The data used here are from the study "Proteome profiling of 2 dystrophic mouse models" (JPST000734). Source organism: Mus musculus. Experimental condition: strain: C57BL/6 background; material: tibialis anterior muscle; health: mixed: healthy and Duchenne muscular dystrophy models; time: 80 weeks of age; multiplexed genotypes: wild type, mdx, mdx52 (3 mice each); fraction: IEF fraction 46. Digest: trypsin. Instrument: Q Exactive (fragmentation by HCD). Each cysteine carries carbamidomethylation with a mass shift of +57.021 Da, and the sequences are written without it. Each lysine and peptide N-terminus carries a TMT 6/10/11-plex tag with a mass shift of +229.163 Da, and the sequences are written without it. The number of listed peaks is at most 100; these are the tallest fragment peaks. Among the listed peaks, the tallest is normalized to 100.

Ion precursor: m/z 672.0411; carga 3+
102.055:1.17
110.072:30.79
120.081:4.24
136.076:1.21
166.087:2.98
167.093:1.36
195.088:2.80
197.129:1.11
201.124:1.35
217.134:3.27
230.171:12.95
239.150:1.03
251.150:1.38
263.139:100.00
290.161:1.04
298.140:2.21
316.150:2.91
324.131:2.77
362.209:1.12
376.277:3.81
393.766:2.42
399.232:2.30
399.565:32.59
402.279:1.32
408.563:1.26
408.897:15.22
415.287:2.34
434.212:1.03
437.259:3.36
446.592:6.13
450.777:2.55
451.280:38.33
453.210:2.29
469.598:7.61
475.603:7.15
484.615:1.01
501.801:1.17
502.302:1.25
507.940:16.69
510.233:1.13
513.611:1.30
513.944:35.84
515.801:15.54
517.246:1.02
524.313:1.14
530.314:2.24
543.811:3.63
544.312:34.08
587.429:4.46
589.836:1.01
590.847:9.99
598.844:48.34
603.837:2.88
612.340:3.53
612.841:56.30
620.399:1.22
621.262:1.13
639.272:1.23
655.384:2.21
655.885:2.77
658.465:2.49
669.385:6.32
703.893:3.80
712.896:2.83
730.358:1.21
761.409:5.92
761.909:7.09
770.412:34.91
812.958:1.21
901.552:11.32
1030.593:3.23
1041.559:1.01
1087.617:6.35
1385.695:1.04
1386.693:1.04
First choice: KAQDEGHLSDIVPF, probability 99%
Chemical formula: C85[13C]8H146N20[15N]2O27; Monoisotopic mass: 2013.0937 Da; Protein's organism: Mus musculus; Observed mass: 2013.101 Da; Specificity: one end was not made by the enzyme; Order taken from the database: none
Fragment matches:
- y1, 166.09
- y2, 263.14
- y3, 362.21
- b1, 587.43
- b2, 658.47
- b3++, 393.77
- b4, 901.55
- b4++, 451.28
- b5, 1030.59
- b5++, 515.80
- b6, 1087.62
- b6++, 544.31
- b7++, 612.84
- b8++, 669.39
- b9++, 712.90
- b10++, 770.41
- b7-H2O++, 603.84
- b9-H2O++, 703.89
- b10-H2O++, 761.41
- int(GH-CO), 167.09
- int(GH), 195.09
- int(VP), 197.13
- int(LS), 201.12
- int(HL), 251.15
- int(LSD-H2O), 298.14
- int(LSD), 316.15
- int(EGH), 324.13
- int(HLSD), 453.21
- imm. E, 102.06
- imm. H, 110.07
- imm. F, 120.08
- cleaved tag, 230.17
- b10-H2O++ iso1, 761.91